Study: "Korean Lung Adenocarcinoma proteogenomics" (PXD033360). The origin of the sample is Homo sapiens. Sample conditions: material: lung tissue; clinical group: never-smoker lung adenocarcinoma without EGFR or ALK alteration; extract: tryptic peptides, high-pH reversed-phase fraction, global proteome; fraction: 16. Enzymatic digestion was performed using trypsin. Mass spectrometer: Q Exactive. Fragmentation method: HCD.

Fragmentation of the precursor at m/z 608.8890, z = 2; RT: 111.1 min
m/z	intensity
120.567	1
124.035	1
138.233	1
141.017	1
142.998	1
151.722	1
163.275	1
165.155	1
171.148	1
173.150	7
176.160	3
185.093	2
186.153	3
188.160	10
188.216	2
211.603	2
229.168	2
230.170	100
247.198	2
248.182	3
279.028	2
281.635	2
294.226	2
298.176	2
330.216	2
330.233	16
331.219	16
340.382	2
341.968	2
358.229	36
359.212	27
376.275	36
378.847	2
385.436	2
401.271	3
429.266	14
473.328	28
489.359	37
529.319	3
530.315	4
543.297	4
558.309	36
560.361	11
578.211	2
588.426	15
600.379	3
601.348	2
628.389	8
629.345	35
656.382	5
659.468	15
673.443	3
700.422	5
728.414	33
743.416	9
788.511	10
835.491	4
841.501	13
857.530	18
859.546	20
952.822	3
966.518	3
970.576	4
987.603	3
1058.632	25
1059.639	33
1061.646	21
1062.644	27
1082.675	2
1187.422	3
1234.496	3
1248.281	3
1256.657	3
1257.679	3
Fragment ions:
y1+ +K(+229.16)	376.275
y2+ +L	489.359
y3+ +V	588.426
y4+ +A	659.468
y4++	330.233
y5+ +E	788.511
y6+ +A	859.546
b1+ +(+229.16)-Q	358.229
b2+ +A	429.266
b3+ +E	558.309
b4+ +A	629.345
b5+ +V	728.414
b6+ +L	841.501
a2+	401.271
a3+	530.315
a4+	601.348
a5+	700.422
parent-NH3++	600.379
whole tag	230.170
Peptide: (+229.16)-QAEAVLK(+229.16) (99%)
Molecular formula: C49[13C]8H99N11[15N]2O15; Error: +3.4 ppm; Intensity explained: 56%; Backbone bonds with an ion: 6 of 6; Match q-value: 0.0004; Source protein: Apolipoprotein B-100 (APOB, P04114); Location: 321-327; Protein's organism: Homo sapiens; Neutral mass: 1215.763 Da; Order taken from the database: none
Probably co-isolated: (+229.16)-EPSLSPK(+229.16) (2+), giving y2+ 473.328, b3+ 543.297, y3+ 560.361, b4+ 656.382, y4+ 673.443, b5+ 743.416, y6+ 857.530